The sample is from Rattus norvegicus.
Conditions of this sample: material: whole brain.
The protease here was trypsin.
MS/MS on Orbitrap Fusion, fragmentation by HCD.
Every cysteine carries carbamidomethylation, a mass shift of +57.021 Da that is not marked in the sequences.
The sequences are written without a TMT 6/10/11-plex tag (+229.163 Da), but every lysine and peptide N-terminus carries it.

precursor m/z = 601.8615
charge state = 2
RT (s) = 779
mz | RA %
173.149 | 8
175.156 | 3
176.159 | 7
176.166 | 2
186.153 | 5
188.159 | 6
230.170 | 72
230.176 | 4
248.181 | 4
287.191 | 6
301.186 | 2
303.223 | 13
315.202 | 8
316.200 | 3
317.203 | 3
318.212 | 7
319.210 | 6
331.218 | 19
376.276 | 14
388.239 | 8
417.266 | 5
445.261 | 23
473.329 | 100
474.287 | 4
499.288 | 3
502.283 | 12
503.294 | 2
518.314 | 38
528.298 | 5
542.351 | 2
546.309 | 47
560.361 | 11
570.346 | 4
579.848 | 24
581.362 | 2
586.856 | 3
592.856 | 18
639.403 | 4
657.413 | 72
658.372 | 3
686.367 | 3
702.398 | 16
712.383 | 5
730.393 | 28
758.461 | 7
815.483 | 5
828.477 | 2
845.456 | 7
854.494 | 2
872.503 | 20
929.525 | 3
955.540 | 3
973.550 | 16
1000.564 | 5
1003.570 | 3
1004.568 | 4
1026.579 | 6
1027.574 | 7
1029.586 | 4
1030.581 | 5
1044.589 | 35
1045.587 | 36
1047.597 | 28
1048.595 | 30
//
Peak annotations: {"y1 +K": 376.276, "y2 +P": 473.329, "y3 +S": 560.361, "y4 +P": 657.413, "y5 +T": 758.461, "y6 +G": 815.483, "y7 +G": 872.503, "b1 +T": 331.218, "b2 +G": 388.239, "b3 +G": 445.261, "b4 +T": 546.309, "b6 +PS": 730.393, "y3-H2O": 542.351, "y4-H2O": 639.403, "y7-H2O": 854.494, "b4-H2O": 528.298, "b6-H2O": 712.383, "a1": 303.223, "a3": 417.266, "a4": 518.314, "a6": 702.398, "precursor-H2O^2+": 592.856, "intact tag": 230.170}
Possible identities:
  TGGTPSPK (0.99)
Modifications: only the fixed ones; Theoretical neutral mass: 1201.7072 Da; Error: +1.0 ppm; Bonds covered: 7 of 7; Source protein: Protein bassoon (Bsn, O88778); Position in protein: 429-436; Measured neutral mass: 1201.708 Da; Order not shown by the fragments: none